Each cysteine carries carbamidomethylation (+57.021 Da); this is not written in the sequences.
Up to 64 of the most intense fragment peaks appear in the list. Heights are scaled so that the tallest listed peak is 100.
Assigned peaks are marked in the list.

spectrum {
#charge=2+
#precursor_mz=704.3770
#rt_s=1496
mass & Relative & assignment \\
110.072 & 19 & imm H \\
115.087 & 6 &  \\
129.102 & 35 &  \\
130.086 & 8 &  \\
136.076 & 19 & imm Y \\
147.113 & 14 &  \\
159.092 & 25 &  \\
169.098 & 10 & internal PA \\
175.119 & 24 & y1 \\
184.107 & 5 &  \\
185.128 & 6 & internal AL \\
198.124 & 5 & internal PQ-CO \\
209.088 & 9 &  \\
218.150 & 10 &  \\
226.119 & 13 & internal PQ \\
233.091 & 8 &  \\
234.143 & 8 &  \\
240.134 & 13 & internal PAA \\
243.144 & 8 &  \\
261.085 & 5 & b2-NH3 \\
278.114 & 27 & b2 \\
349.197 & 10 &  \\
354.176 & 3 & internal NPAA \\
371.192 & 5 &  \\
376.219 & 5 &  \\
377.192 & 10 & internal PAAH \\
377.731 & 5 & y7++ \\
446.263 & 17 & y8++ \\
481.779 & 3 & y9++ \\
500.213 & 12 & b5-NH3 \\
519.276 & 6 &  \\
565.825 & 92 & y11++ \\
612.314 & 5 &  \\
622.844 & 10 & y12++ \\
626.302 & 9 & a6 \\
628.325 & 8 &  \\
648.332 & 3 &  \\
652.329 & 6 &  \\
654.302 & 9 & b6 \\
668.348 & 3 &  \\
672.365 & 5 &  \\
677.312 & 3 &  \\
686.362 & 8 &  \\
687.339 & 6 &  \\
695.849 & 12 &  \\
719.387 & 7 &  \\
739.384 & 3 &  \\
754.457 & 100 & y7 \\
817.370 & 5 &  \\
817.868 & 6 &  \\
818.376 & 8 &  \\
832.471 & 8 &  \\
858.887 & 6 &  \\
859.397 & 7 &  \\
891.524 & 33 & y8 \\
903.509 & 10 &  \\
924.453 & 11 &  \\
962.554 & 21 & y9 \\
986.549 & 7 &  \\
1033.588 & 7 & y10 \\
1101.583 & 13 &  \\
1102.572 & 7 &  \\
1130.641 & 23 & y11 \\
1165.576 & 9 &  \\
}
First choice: YNPAAHPQAALVR - 99%
Elemental formula: C63H98N20O17
Theoretical neutral mass: 1406.7419 Da
Intensity explained: 60%
Organism: Frankia alni
Residues the ladder does not order: P7-V12
Likely co-fragmented peptide: NKDM(ox)ALELTSAAK, 2+, precursor 704.36. Ions: y1 147.113, y2 218.150, b2 243.144, y4 376.219, b7 818.376, y9 903.509, y11 1165.576

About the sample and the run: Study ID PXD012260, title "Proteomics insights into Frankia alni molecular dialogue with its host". Species of origin: Frankia alni ACN14a. Sample details: strain: ACN14a. Cleavage enzyme: trypsin. Run on Q Exactive.